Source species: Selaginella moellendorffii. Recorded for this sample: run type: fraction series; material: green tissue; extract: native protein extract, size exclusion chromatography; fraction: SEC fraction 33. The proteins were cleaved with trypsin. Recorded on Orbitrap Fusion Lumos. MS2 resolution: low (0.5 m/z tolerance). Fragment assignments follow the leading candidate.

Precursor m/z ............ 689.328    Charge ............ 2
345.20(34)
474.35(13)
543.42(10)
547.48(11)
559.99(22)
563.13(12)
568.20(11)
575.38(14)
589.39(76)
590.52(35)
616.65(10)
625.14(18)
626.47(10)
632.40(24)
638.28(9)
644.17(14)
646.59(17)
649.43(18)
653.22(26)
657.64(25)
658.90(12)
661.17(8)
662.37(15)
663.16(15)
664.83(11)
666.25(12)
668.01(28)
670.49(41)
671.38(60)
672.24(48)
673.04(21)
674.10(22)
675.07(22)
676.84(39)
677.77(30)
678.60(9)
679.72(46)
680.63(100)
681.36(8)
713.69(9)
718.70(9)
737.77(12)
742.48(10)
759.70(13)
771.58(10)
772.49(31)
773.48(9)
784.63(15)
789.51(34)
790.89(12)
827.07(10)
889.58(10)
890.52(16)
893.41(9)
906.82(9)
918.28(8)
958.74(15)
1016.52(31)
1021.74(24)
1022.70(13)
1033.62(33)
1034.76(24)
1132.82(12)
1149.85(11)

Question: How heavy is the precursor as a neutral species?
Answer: The neutral mass is 1376.641 Da, from (m/z − 1.00728) × 2.

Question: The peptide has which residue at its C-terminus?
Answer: Lysine, written K.

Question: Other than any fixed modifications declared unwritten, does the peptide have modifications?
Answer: Yes. To report: oxidation on M5.

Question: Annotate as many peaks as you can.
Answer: 345.20 y3, 589.39 y5, 590.52 y5 isotope, 680.63 prec-H2O^2, 759.70 y7, 772.49 b7-NH3, 773.48 b7-NH3 isotope, 789.51 b7, 889.58 y8-NH3, 906.82 y8, 1021.74 y9, 1022.70 y9 isotope, 1033.62 b9, 1034.76 b9 isotope, 1149.85 y10

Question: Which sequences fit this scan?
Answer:
* NNQDM[Oxidation]GLPFPTK | 99%

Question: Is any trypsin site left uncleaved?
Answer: Count: 0.